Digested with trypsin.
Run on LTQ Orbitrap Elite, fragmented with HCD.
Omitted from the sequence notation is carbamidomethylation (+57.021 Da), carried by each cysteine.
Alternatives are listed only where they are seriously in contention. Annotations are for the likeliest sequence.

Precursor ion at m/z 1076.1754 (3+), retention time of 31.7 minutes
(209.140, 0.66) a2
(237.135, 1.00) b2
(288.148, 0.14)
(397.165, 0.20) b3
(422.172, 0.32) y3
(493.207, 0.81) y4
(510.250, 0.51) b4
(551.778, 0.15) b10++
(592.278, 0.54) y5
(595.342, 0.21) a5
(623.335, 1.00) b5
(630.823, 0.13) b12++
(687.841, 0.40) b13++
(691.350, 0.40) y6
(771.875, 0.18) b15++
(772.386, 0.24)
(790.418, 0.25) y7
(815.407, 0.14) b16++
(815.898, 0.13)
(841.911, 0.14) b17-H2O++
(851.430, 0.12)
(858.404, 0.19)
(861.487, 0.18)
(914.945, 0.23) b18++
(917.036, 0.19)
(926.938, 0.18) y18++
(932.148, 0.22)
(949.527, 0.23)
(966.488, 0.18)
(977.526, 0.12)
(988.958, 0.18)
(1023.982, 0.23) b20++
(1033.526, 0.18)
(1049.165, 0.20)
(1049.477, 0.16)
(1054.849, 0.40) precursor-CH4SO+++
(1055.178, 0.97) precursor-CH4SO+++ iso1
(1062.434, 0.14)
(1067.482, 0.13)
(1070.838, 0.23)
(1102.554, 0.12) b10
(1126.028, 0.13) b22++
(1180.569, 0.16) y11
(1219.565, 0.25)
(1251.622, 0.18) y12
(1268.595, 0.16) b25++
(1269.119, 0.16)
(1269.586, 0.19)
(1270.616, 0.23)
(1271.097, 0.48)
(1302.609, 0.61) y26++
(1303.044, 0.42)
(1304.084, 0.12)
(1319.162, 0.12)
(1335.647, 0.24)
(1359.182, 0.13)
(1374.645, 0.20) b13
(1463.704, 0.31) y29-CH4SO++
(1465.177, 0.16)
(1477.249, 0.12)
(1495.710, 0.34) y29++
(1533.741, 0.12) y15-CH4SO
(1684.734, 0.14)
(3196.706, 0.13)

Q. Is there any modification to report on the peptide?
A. Yes. What should be reported: oxidation on M19 and oxidation on M22.

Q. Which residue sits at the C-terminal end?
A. Lysine (K).

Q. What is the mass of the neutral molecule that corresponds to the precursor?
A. 3225.504 Da. Working: subtract the proton mass 1.00728 from the m/z, then multiply by 3.

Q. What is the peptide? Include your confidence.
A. HVCLIPSSAHGTNPASAQM[+15.9949]AGM[+15.9949]SVVVVACDK - high

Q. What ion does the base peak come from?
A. The ion b5 gives the peak at m/z 623.335; it corresponds to the first 5 residues (HVCLI), charge 1+.